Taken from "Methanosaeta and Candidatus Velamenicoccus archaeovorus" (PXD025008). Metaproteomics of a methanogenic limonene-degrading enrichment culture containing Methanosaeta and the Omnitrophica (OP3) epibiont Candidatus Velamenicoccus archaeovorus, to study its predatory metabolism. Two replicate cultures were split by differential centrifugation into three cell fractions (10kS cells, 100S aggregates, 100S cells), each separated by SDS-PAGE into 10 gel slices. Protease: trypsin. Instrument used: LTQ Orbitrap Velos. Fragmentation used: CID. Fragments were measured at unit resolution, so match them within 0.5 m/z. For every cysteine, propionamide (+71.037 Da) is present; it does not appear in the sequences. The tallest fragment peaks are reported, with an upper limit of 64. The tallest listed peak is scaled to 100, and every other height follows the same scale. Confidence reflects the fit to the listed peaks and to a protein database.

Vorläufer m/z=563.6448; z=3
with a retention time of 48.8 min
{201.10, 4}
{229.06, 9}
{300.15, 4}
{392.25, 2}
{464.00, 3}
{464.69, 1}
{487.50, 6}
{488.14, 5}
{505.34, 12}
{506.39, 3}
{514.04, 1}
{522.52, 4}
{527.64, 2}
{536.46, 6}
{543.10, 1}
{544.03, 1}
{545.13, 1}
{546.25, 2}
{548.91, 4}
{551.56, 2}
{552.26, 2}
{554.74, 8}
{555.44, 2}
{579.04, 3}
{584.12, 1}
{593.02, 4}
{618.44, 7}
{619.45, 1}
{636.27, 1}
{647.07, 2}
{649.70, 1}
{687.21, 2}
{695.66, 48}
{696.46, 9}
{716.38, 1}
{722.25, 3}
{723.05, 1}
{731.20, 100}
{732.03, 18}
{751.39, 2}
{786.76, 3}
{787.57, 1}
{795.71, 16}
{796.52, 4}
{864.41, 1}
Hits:
1) VEAPFGDKNLILSTGK	confident
Molecular formula: C76H125N19O24; Matched intensity: 66%; Bond coverage: 5 of 15; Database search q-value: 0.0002
Labelled peaks:
y14^2: 731.20
y13^2: 695.66
y15^2: 795.71
y5: 505.34
b2: 229.06
y6: 618.44
a2: 201.10
b11^2: 593.02
b3: 300.15
y5+i: 506.39
y6+i: 619.45